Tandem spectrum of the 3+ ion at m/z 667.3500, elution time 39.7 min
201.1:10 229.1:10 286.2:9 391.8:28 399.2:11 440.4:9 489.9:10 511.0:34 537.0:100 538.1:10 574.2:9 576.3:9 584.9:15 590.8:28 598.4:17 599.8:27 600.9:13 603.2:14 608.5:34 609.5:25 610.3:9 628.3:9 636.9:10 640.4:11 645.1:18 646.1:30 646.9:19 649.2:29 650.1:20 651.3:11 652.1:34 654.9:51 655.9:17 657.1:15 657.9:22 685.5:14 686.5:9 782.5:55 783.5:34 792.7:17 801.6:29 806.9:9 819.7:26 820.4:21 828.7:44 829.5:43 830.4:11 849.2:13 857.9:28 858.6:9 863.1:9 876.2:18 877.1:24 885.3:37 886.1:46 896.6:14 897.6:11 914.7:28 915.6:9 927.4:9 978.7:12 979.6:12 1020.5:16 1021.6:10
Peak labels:
- 598.4: y6
- 685.5: y7
- 782.5: y8
- 896.6: y9
- 801.6: y16++
- 857.9: y17++
- 914.7: y18++
- 286.2: b2
- 399.2: b3
- 603.2: b5
- 783.5: y8 M+1
Peptide: [Carbamidomethyl]-DLLGFVDGTENPSGPIAIK
Certainty: very weak, 25%
Not ruled out: D[Carbamidomethyl]LLGFVDGTENPSGPIAIK - very weak, 5%
The fragments leave the site open.
Observed mass: 1999.028 Da

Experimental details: Species of origin: Mycobacterium tuberculosis variant bovis BCG. Proteolytic enzyme: trypsin. The data come from LTQ Orbitrap Velos Pro. Expect fragment mass errors of up to 0.5 m/z.